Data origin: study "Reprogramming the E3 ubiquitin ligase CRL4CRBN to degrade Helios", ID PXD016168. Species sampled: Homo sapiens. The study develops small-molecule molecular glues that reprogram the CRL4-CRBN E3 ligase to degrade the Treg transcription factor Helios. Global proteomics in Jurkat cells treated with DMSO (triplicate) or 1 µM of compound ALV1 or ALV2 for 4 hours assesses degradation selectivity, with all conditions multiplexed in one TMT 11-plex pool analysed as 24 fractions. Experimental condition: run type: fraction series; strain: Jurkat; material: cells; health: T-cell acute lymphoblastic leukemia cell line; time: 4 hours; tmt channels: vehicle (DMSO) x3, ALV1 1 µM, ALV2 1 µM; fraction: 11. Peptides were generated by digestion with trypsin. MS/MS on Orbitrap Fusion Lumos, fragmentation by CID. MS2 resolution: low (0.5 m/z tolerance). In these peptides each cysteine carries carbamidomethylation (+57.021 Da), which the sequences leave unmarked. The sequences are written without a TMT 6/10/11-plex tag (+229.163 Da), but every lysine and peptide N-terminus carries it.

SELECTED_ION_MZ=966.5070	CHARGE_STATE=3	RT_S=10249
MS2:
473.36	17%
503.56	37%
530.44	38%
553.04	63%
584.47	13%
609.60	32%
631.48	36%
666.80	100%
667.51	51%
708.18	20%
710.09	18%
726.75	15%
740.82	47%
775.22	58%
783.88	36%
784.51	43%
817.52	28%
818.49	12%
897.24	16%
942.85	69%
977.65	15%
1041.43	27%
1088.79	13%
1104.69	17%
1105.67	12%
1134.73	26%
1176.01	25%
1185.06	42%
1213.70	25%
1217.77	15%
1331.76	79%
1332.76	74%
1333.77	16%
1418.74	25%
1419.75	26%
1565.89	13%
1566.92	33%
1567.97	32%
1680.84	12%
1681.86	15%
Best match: GPSLHVANVIDFSPEQCWTGPK
Chance of being right: 99%
Modified residues: only the fixed ones | Formula: C125[13C]8H203N31[15N]2O37S | Mass error: +1.5 ppm | Explained intensity: 72% | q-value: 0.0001 | Order not shown by the fragments: G1-L4, H5-N8, P14-E15, Q16-C17, P21-K22
Fragment matches:
* 666.80 = b(11)++
* 1331.76 = y(9)
* 1332.76 = y(9) isotope
* 553.04 = b(9)++
* 740.82 = b(12)++
* 1185.06 = b(19)++
* 530.44 = y(3)
* 503.56 = b(8)++
* 631.48 = y(4)
* 783.88 = b(13)++ or y(11)++
* 1566.92 = b(13)
* 609.60 = b(10)++
* 1567.97 = b(13) isotope
* 817.52 = y(5)
* 1041.43 = b(17)++
* 1419.75 = y(10) isotope
* 1418.74 = y(10)
* 710.09 = y(10)++
* 473.36 = y(2)
* 1104.69 = b(9)
* 897.24 = b(15)++
* 977.65 = y(6) or a(8)
* 1217.77 = b(10)
* 1681.86 = y(12) isotope
* 584.47 = b(4)
* 1565.89 = y(11)
* 1105.67 = y(7)
* 818.49 = y(5) isotope
* 1680.84 = y(12)